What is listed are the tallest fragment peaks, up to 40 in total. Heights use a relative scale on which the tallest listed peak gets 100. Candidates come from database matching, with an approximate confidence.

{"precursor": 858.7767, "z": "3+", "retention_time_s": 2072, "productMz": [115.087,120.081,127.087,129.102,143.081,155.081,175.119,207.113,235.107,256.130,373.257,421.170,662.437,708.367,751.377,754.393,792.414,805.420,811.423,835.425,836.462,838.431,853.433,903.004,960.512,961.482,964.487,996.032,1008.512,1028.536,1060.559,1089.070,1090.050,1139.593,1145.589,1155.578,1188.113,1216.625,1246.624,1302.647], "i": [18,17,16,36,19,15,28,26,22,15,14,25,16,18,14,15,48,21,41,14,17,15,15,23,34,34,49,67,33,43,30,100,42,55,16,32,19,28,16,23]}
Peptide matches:
1. AAGPTGEADIIRSLNESDDFVLKR [strong, 90%]
PTMs: none; Formula: C110H180N32O39; Error: -0.1 ppm; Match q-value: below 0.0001; Precursor neutral mass: 2573.308 Da; Stretches of unproven order: I10-D19, F20-K23
Identified fragments: 175.119 = y(1), 662.437 = y(5), 903.004 = y(15)²⁺, 960.512 = y(16)²⁺, 996.032 = y(17)²⁺, 1060.559 = y(18)²⁺, 1089.070 = y(19)²⁺, 1139.593 = y(20)²⁺, 1188.113 = y(21)²⁺, 792.414 = y(21)³⁺, 1216.625 = y(22)²⁺, 811.423 = y(22)³⁺, 143.081 = b(2), 115.087 = a(2), 127.087 = internal GP-CO, 155.081 = internal GP, 256.130 = internal GPT, 120.081 = Imm-F

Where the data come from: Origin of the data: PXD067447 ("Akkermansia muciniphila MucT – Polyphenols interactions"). This one is from Akkermansia muciniphila ATCC BAA-835. The sample: strain: MucT (ATCC BAA-835); material: cells; medium: basal medium; treatment: vehicle control; time: 21 h. Cleaved with trypsin. MS/MS on Orbitrap Exploris 480, fragmentation by HCD.